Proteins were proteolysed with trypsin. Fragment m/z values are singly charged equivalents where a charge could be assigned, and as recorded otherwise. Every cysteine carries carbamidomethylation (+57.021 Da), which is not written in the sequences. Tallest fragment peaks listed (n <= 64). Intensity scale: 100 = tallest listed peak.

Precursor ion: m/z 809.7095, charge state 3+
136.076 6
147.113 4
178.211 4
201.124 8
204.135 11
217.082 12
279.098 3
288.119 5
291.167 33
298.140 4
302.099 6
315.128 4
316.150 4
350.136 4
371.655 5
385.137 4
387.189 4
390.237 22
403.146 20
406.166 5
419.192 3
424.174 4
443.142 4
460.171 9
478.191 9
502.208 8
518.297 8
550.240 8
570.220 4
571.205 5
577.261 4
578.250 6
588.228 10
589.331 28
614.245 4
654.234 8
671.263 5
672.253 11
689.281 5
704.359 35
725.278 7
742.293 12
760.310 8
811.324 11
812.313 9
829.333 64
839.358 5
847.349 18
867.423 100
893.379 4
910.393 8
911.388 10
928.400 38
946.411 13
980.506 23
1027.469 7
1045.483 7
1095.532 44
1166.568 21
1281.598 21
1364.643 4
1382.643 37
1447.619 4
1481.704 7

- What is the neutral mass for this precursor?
  In daltons, 2426.107, from (m/z − 1.00728) × 3.

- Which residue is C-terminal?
  K, lysine.

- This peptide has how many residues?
  23 residues long.

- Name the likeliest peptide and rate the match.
  1. QSDEQTASVVTDADIYDAQVSGK, probability 99%

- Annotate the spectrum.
  136.076 -> immonium Y, 147.113 -> y1, 201.124 -> internal-VT, 204.135 -> y2, 217.082 -> internal-TD, 279.098 -> internal-YD, 288.119 -> internal-TDA, 291.167 -> y3, 298.140 -> internal-VTD-H2O, 302.099 -> internal-DAD, 315.128 -> internal-DAQ, 316.150 -> internal-VTD, 350.136 -> internal-YDA, 387.189 -> internal-VTDA, 390.237 -> y4, 403.146 -> internal-TDAD, 443.142 -> b4-NH3, 460.171 -> b4, 478.191 -> internal-YDAQ, 518.297 -> y5, 570.220 -> b5-H2O, 571.205 -> b5-NH3, 588.228 -> b5, 589.331 -> y6, 671.263 -> b6-H2O, 672.253 -> b6-NH3, 689.281 -> b6, 704.359 -> y7, 742.293 -> b7-H2O, 760.310 -> b7, 829.333 -> b8-H2O, 847.349 -> b8, 867.423 -> y8, 928.400 -> b9-H2O, 946.411 -> b9, 980.506 -> y9, 1027.469 -> b10-H2O, 1045.483 -> b10, 1095.532 -> y10, 1166.568 -> y11, 1281.598 -> y12, 1364.643 -> y13-H2O, 1382.643 -> y13, 1447.619 -> b14, 1481.704 -> y14